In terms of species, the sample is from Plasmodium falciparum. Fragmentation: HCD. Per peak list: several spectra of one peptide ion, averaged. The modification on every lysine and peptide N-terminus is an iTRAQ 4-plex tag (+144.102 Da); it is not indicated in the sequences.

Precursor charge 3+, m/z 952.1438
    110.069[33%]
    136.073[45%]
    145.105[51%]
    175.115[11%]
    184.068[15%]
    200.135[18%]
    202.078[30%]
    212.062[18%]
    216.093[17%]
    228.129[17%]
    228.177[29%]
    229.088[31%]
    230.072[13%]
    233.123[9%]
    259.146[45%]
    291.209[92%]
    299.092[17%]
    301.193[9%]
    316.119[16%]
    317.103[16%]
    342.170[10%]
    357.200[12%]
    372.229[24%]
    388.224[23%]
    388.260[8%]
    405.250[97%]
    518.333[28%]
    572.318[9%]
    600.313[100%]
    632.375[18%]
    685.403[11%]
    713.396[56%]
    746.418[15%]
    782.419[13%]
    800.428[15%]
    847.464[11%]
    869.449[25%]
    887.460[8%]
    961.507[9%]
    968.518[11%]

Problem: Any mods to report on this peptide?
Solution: Negative.

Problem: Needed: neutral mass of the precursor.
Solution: 2853.410 Da, found by subtracting 1.00728 from the m/z and multiplying the difference by 3.

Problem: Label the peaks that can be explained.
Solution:
291.21	y1 +K
405.25	y2 +N
518.33	y3 +I
632.38	y4 +N
746.42	y5 +N
847.46	y6 +T
961.51	y7 +N
259.15	b1 +N
372.23	b2 +I
600.31	b4 +NN
713.40	b5 +I
800.43	b6 +S
887.46	b7 +S
388.22	y2-NH3
782.42	b6-H2O
869.45	b7-H2O
968.52	b8-H2O
572.32	a4
685.40	a5
184.07	internal-SN-H2O
200.14	internal-IN-CO
202.08	internal-SN
216.09	internal-NT
228.13	internal-IN
229.09	internal-NN
230.07	internal-ND
299.09	internal-SND-H2O
316.12	internal-SNN
317.10	internal-SND
342.17	internal-INN
136.07	Y immonium
145.11	whole tag

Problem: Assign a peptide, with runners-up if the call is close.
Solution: NINNISSVSNNISNDYNTNNINK
Estimated probability: 0.99

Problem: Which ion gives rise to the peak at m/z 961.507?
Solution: m/z 961.507, ion y7, the last 7 residues (NTNNINK), charge 1+.